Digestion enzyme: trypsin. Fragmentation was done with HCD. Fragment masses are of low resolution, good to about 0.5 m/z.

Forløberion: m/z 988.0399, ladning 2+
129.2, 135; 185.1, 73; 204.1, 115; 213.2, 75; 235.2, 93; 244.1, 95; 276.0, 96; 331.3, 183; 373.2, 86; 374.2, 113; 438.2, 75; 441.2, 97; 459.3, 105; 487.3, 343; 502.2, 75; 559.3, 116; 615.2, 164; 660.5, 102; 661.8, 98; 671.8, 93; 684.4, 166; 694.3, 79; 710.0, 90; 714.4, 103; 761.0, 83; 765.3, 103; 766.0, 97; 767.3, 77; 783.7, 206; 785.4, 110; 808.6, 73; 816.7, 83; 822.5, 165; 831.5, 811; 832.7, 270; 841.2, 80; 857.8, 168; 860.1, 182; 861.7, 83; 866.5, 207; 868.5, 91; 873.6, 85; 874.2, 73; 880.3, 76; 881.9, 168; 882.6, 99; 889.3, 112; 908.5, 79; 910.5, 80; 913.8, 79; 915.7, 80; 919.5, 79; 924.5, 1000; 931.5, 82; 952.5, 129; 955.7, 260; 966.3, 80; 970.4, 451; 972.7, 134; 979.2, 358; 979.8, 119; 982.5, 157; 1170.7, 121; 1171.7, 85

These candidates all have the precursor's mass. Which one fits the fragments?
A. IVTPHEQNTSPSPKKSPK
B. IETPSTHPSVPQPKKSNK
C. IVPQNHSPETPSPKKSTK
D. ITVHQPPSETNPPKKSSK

IVTPHEQNTSPSPKKSPK (A).

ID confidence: 0.99
Annotation:
mz,ion
129.2,y1-H2O
185.1,a2
213.2,b2
244.1,y2
331.3,y3
459.3,y4
684.4,y6
714.4,y13^2+
831.5,y15^2+
868.5,y8
919.5,b8
931.5,y17^2+
955.7,y9
979.2,parent-H2O^2+
1170.7,y11
1171.7,y11 M+1